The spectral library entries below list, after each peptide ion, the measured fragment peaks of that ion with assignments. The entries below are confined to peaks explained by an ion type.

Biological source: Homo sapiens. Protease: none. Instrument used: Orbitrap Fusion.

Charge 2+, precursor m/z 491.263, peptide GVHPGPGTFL
110.071 190 H immonium
120.081 999 F immonium
129.102 104 a2
132.102 272 y1
155.082 18 int. PG
221.130 37 int. TF-CO
235.120 61 int. HP
249.123 22 int. TF
276.146 152 b3-H2O
279.171 165 y2
292.140 15 int. HPG
294.156 244 b3
309.157 67 int. PGPG
410.205 23 int. PGPGT
448.228 74 b5
557.273 44 int. PGPGTF
602.307 87 b7
685.342 399 b8-H2O
688.365 25 y7
703.365 310 b8
832.415 72 b9-H2O
850.433 195 b9
Posterior probability: 0.99

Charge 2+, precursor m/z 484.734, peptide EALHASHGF
110.071 999 H immonium
120.081 225 F immonium
166.087 243 y1
173.092 319 a2
183.077 100 b2-H2O
197.103 54 int. SH-CO
201.087 279 b2
209.104 148 int. HA
223.108 220 y2
223.155 68 int. LH-CO
225.099 208 int. SH
251.150 132 int. LH
278.125 139 int. HAS-H2O
282.120 53 int. SHG
296.136 241 int. HAS
322.188 66 int. ALH
353.157 85 int. ASHG
360.167 392 y3
364.677 125 b7-H2O 2+
409.221 40 int. LHAS
420.212 38 y8 2+
423.235 47 a4
433.221 257 b4-H2O
447.200 258 y4
451.231 72 b4
500.226 38 y5-H2O
504.256 187 b5-H2O
518.238 439 y5
522.268 68 b5
591.289 278 b6-H2O
609.300 97 b6
637.284 61 y6-H2O
655.296 913 y6
768.381 161 y7
803.379 129 b8
Posterior probability: 0.99

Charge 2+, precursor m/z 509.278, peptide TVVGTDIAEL
102.055 305 E immonium
132.102 541 y1
173.129 999 a2
201.124 624 b2
243.134 643 y2-H2O
256.093 123 int. GTD-H2O
258.145 57 int. VGT
261.144 44 y2
274.104 135 int. GTD
282.182 65 b3-H2O
300.157 56 int. DIA
300.193 95 b3
314.172 61 y3-H2O
373.172 543 int. VGTD
387.188 163 int. GTDI
440.253 139 b5-H2O
458.263 157 b5
555.278 130 b6-H2O
573.289 254 b6
668.367 82 b7-H2O
739.403 48 b8-H2O
Posterior probability: 0.99

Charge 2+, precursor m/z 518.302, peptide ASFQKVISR
101.070 119 Q immonium
120.081 733 F immonium
131.081 116 a2
159.076 116 b2
175.119 180 y1
288.134 99 b3-H2O
356.728 251 y6-H2O 2+
375.236 299 y3
439.267 146 y7 2+
474.303 736 y4
482.781 285 y8 2+
585.370 165 y5-NH3
602.399 999 y5
730.457 564 y6
877.528 377 y7
964.560 85 y8
Posterior probability: 0.99

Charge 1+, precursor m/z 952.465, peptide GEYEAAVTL
187.072 391 b2
233.150 128 y2
272.125 135 int. EAA
350.136 398 b3
364.150 999 int. YEA
435.189 203 int. YEAA
532.209 163 b5-H2O
550.216 201 b5
593.257 142 a6
603.243 198 b6-H2O
621.256 356 b6
Posterior probability: 0.98

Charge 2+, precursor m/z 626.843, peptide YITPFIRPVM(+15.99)
102.055 24 y1-CH4SO
120.081 110 F immonium
136.076 406 Y immonium
166.053 30 y1
171.113 32 int. TP-CO
187.144 98 int. IT-CO
199.108 37 int. TP
201.124 22 y2-CH4SO
215.140 38 int. IT
217.134 106 int. PF-CO
245.129 38 int. PF
249.160 696 a2
277.155 257 b2
358.216 36 int. PFI
378.203 43 b3
406.244 52 y7-CH4SO 2+
438.243 224 y7 2+
454.278 27 y4-CH4SO
514.315 88 int. PFIR
518.277 158 y4
567.362 58 y5-CH4SO
631.359 219 y5
714.430 214 y6-CH4SO
778.428 426 y6
811.483 999 y7-CH4SO
875.483 868 y7
912.532 411 y8-CH4SO
958.521 38 y8-H2O
976.532 414 y8
Posterior probability: 0.99